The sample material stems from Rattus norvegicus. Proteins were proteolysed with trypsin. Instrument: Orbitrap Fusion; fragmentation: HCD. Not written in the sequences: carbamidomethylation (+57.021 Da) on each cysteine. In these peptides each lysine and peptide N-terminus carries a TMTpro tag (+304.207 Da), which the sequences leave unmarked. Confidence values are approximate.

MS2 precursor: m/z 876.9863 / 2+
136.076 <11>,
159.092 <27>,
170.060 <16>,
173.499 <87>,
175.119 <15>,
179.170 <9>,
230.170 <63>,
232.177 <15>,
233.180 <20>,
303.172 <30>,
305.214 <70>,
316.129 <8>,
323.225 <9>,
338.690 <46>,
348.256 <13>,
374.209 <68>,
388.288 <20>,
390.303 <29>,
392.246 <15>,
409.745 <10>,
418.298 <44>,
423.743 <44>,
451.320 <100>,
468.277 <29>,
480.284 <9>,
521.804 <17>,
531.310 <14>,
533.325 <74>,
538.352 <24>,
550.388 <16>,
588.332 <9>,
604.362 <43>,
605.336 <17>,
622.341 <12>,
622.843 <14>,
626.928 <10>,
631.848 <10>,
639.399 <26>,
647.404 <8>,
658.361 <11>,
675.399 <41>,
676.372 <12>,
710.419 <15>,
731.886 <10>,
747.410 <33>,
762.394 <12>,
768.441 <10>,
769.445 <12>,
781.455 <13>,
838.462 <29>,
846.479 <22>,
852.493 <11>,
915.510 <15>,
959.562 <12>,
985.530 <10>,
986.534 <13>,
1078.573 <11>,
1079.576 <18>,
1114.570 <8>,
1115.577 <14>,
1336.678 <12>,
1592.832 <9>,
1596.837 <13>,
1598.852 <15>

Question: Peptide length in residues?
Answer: A total of 10 residues.

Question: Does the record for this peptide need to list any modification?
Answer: The answer is no.

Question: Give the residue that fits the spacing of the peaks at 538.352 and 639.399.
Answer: The spacing comes out at 101.047. That corresponds to threonine (T), residue mass 101.048.

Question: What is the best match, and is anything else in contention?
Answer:
1) IDAAYFETSK	almost certain, 99%

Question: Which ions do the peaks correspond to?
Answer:
mz,ion
136.076,Imm-Y
305.214,tag ion
390.303,a1
418.298,b1
451.320,y1
533.325,b2
538.352,y2
604.362,b3
639.399,y3
647.404,a4
675.399,b4
768.441,y4
838.462,b5
915.510,y5
985.530,b6
1078.573,y6
1114.570,b7

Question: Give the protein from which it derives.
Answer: Tubulin gamma complex component 3 (Tubgcp3, A0A8I6GLP6), residues 562 to 571.

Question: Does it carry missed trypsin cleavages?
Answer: None.

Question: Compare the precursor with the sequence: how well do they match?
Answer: Computed m/z 876.9868, giving -0.6 ppm error.